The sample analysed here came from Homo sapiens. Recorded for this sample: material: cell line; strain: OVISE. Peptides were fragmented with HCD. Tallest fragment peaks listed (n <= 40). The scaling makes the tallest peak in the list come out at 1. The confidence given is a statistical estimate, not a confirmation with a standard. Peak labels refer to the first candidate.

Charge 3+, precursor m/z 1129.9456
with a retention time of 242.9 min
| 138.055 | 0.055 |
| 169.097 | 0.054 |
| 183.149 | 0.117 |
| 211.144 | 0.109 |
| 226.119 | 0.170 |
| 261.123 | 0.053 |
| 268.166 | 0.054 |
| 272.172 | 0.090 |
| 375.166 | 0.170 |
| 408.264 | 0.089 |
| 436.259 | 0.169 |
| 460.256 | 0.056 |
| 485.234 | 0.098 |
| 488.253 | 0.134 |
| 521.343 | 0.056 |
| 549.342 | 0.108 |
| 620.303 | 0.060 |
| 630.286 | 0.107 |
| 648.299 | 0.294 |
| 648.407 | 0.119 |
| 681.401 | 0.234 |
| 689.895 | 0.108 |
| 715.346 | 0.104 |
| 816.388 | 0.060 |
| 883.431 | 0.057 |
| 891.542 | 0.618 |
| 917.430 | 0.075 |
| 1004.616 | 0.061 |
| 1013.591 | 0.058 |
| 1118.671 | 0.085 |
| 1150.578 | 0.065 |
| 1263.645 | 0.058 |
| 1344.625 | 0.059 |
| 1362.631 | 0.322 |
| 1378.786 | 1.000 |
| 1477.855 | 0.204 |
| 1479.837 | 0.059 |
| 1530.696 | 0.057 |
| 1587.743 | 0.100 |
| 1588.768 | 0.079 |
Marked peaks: 272.172 (y2 +PR), 681.401 (y7), 891.542 (y9 +PL), 1004.616 (y10 +L), 1118.671 (y11 +N), 1378.786 (y13 +PY), 689.895 (y13++), 1477.855 (y14 +V), 1013.591 (y20++), 485.234 (b6), 648.299 (b7 +Y), 816.388 (b9 +PA), 917.430 (b10 +T), 1362.631 (b15), 1587.743 (b18 +PAG), 630.286 (b7-H2O), 1344.625 (b15-H2O), 620.303 (a7), 169.097 (internal-PA), 183.149 (internal-PL-CO), 211.144 (internal-PL), 226.119 (internal-GAP), 261.123 (internal-YP), 268.166 (internal-GPL), 375.166 (internal-PYN), 436.259 (internal-PAGPL), 488.253 (internal-PYNL), 549.342 (internal-PAGPLI)
Assignment: PSATGAYPATGPYGAPAGPLIVPYNLPLPGGVVPR, 0.90
PTMs: none | Elemental formula: C159H243N39O43 | Precursor mass error: +3.6 ppm | Explained intensity: 85% | Source protein: Galectin-3 (LGALS3, P17931) | Residues: 95-129 | Species: Homo sapiens | Neutral mass: 3386.815 Da | Residues whose order the peaks leave open: P1-A6, P8-A9, G11-A15, P16-G18, P19-I21, P23-Y24, P27-L28, P29-V33, P34-R35